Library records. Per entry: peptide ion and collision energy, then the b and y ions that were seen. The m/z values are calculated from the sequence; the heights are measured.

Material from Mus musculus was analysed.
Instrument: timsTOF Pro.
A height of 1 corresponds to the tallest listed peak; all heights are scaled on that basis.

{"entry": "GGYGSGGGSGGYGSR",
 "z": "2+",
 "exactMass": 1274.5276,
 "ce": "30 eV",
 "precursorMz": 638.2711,
 "mz": [319.172, 335.135, 422.167, 539.257, 596.279, 683.311, 740.332, 797.354, 854.375, 941.407, 998.429, 1014.391],
 "int": [0.44, 0.64, 0.38, 0.56, 0.68, 0.43, 0.56, 0.08, 1.00, 0.39, 0.17, 0.23],
 "ion": ["y3", "b4", "b5", "y5", "y6", "y7", "y8", "y9", "y10", "y11", "y12", "b13"]}

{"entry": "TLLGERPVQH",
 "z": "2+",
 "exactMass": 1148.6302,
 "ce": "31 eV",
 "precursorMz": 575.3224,
 "mz": [328.223, 480.257, 636.358, 670.388, 765.400, 767.441, 822.422, 866.509, 935.506, 994.568, 1048.590],
 "int": [0.61, 0.64, 0.33, 0.47, 0.68, 0.37, 0.78, 0.13, 1.00, 0.09, 0.12],
 "ion": ["b3", "y4", "y5", "b6", "y6", "b7", "y7", "b8", "y8", "b9", "y9"]}

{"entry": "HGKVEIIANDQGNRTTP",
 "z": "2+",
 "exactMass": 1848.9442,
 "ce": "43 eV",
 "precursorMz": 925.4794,
 "mz": [422.251, 474.267, 551.294, 645.331, 664.378, 773.390, 777.462, 848.499, 1002.460, 1073.497, 1077.569],
 "int": [1.00, 0.45, 0.58, 0.38, 0.52, 0.80, 0.83, 0.57, 0.52, 0.27, 0.40],
 "ion": ["b4", "y4", "b5", "y6", "b6", "y7", "b7", "b8", "y9", "y10", "b10"]}

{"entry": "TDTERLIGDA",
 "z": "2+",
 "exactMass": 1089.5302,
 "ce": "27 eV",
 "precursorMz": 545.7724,
 "mz": [318.130, 375.187, 447.172, 488.271, 603.273, 644.373, 716.357, 773.415, 829.441, 874.463, 886.463, 989.490, 1001.490],
 "int": [0.39, 0.25, 0.30, 0.10, 0.29, 0.38, 0.51, 0.49, 1.00, 0.85, 0.62, 0.31, 0.34],
 "ion": ["b3", "y4", "b4", "y5", "b5", "y6", "b6", "y7", "b7", "y8", "b8", "y9", "b9"]}

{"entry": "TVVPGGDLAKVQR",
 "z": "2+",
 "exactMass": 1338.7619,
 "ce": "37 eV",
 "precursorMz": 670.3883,
 "mz": [530.341, 601.378, 714.462, 886.510, 943.532, 1040.585],
 "int": [0.87, 1.00, 0.65, 0.35, 0.95, 0.65],
 "ion": ["y4", "y5", "y6", "y8", "y9", "y10"]}

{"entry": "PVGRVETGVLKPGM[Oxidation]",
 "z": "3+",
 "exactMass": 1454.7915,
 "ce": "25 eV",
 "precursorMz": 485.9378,
 "mz": [320.127, 370.208, 398.719, 410.251, 448.222, 448.253, 504.795, 561.307, 568.843, 601.832, 630.342, 638.362, 645.880, 660.375, 679.877, 717.396, 739.410, 796.431, 818.444, 895.500, 947.487],
 "int": [0.35, 0.29, 0.25, 0.32, 0.57, 0.32, 0.49, 0.14, 0.31, 0.59, 0.37, 0.31, 0.45, 0.49, 1.00, 0.30, 0.30, 0.43, 0.34, 0.42, 0.29],
 "ion": ["y3", "b7++", "b8++", "b4", "y4", "b9++", "b10++", "y5", "b11++", "y11++", "y12++", "b6", "b13++", "y6", "y13++", "y7", "b7", "b8", "y8", "b9", "y9"]}

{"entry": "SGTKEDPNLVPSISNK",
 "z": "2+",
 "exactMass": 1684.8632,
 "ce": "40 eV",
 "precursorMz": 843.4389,
 "mz": [348.188, 461.272, 503.246, 548.304, 618.273, 645.357, 744.425, 829.369, 942.453, 971.552, 1041.521, 1068.605],
 "int": [0.41, 0.16, 0.27, 0.12, 0.32, 1.00, 0.15, 0.50, 0.24, 0.19, 0.24, 0.04],
 "ion": ["y3", "y4", "b5", "y5", "b6", "y6", "y7", "b8", "b9", "y9", "b10", "y10"]}

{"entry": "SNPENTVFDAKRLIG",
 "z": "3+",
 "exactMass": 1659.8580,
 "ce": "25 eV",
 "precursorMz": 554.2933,
 "mz": [329.224, 386.737, 458.309, 460.272, 509.806, 542.221, 560.330, 586.404, 617.351, 657.441, 681.872, 730.399, 772.468, 793.420, 919.536, 1018.604],
 "int": [0.22, 0.25, 0.02, 0.16, 0.19, 0.12, 0.12, 0.14, 0.13, 0.17, 0.19, 1.00, 0.09, 0.13, 0.16, 0.02],
 "ion": ["y6++", "y7++", "y4", "y8++", "y9++", "b5", "y10++", "y5", "y11++", "y6", "y12++", "y13++", "y7", "b14++", "y8", "y9"]}